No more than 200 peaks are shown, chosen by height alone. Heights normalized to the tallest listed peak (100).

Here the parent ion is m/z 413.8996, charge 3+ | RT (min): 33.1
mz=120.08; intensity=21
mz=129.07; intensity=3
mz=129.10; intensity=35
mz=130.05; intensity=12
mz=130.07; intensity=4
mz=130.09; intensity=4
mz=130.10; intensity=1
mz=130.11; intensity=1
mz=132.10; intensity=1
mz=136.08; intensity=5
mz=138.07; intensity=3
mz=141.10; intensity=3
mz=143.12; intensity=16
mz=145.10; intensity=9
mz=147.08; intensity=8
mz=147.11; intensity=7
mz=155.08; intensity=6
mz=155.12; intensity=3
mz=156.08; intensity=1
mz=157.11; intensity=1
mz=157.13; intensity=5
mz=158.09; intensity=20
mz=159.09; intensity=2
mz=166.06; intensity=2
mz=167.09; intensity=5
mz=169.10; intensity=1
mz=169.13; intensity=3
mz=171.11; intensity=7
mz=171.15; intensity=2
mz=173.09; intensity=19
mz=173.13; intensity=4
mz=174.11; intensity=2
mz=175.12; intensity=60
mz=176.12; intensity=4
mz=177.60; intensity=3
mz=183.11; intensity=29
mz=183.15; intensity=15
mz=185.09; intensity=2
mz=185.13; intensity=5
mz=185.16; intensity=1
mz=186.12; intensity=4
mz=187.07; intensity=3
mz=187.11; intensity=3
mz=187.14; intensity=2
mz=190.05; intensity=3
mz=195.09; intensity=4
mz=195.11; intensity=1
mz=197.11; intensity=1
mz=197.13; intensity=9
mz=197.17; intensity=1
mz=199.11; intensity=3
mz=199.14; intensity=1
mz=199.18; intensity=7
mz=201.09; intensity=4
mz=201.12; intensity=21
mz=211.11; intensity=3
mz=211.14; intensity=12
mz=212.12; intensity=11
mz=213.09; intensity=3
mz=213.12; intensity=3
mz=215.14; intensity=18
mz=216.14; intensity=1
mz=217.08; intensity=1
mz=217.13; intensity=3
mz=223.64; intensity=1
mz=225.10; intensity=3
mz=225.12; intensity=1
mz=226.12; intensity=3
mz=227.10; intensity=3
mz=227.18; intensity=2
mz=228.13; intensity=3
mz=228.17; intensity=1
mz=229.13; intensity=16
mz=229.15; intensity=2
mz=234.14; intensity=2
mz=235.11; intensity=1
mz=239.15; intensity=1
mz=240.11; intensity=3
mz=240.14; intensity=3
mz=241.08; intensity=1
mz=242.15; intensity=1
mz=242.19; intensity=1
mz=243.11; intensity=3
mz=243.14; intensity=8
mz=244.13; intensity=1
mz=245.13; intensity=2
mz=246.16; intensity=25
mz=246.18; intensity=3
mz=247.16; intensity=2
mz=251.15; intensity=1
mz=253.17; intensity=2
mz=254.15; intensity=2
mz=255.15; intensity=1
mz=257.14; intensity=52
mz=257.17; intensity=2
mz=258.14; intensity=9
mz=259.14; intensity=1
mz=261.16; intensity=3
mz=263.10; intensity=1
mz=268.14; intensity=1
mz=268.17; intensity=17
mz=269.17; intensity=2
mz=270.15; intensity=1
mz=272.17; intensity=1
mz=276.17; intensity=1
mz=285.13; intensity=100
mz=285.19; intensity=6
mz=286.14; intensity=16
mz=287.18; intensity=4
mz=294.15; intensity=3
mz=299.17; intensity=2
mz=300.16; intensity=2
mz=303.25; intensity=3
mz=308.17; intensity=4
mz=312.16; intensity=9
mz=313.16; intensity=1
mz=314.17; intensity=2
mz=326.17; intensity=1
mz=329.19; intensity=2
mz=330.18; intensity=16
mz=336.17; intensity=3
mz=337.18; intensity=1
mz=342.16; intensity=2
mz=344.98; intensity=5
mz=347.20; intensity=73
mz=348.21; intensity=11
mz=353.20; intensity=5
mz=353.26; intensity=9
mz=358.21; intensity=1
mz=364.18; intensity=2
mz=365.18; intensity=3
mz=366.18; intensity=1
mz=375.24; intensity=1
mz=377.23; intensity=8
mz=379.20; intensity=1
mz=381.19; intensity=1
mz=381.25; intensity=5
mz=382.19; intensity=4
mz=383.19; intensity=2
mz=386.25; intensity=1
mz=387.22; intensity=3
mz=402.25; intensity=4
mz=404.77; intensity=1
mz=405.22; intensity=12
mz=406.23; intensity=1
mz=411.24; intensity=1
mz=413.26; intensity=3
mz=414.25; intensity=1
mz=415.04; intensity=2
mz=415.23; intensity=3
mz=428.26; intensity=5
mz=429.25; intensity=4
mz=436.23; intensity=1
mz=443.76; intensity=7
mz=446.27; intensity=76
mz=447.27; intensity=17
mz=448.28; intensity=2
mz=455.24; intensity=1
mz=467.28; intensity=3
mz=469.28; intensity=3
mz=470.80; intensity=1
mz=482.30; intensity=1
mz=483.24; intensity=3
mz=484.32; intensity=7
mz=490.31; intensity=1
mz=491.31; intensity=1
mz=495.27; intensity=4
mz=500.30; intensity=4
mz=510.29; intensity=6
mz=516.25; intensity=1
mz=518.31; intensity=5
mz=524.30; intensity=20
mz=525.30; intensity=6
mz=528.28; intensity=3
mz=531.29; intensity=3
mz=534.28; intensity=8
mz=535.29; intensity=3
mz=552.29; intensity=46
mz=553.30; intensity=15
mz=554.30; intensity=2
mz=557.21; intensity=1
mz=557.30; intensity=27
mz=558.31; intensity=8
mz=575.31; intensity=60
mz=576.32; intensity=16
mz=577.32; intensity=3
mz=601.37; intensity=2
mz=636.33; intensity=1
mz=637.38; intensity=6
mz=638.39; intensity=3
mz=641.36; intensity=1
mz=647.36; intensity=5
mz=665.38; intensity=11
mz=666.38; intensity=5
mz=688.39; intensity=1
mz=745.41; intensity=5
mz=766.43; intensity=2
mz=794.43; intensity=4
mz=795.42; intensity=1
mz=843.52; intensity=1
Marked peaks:
y(1) +R: 175.12
y(2) +A: 246.16
y(3) +T: 347.20
y(3)++: 174.11
y(4) +V: 446.27
y(4)++: 223.64
y(5) +E: 575.31
y(6) +L: 688.39
y(7) +G: 745.41
b(2) +HF: 285.13
b(3) +P: 382.19
b(4) +L: 495.27
b(5) +G: 552.29
b(6) +L: 665.38
y(1)-H2O: 157.11
y(1)-NH3: 158.09
y(2)-NH3: 229.13
y(3)-H2O: 329.19
y(3)-NH3: 330.18
y(4)-H2O: 428.26
y(4)-NH3: 429.25
y(5)-H2O: 557.30
y(9)-H2O++: 469.28
b(3)-H2O: 364.18
b(5)-H2O: 534.28
a(2): 257.14
a(5): 524.30
a(6): 637.38
LG-CO internal: 143.12
TA-CO internal: 145.10
TA-H2O internal: 155.08
LG internal: 171.11
TA internal: 173.09
VT-CO internal: 173.13
VT-H2O internal: 183.11
PL-CO internal: 183.15
VT internal: 201.12
PL internal: 211.14
LE-CO internal: 215.14
FP-CO internal: 217.13
LE-H2O internal: 225.12
LE internal: 243.14
FP internal: 245.13
PLG internal: 268.17
GLE internal: 300.16
FPL internal: 358.21
PLGL internal: 381.25
FPLG internal: 415.23
PLGLE internal: 510.29
F immonium: 120.08
y(1) 13C: 176.12
LE-CO internal 13C: 216.14
y(2) 13C: 247.16
a(2) 13C: 258.14
a(2) 13C2: 259.14
PLG internal 13C: 269.17
b(2) 13C: 286.14
y(3) 13C: 348.21
b(3) 13C: 383.19
y(4) 13C: 447.27
y(4) 13C2: 448.28
a(5) 13C: 525.30
b(5)-H2O 13C: 535.29
b(5) 13C: 553.30
b(5) 13C2: 554.30
y(5)-H2O 13C: 558.31
y(5) 13C: 576.32
y(5) 13C2: 577.32
a(6) 13C: 638.39
b(6) 13C: 666.38
Rank 1: HFPLGLEVTAR - 99%
Modified residues: none; Molecular formula: C57H90N16O15; Precursor mass error: -0.1 ppm; Backbone bonds with an ion: 9 of 10; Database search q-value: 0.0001; Observed mass: 1238.677 Da; Stretches of unproven order: H1-F2

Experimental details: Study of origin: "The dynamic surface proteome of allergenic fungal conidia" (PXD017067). The study profiles surface-exposed and secreted proteins of allergenic fungal conidia by trypsin shaving, comparing the Aspergillus fumigatus surface proteome across growth temperatures and germination stages, and extends the comparison to Alternaria alternata, Penicillium rubens and Cladosporium herbarum. Sample conditions: organism: Alternaria alternata; material: resting conidia. The digestion used trypsin. The instrument used was Q Exactive.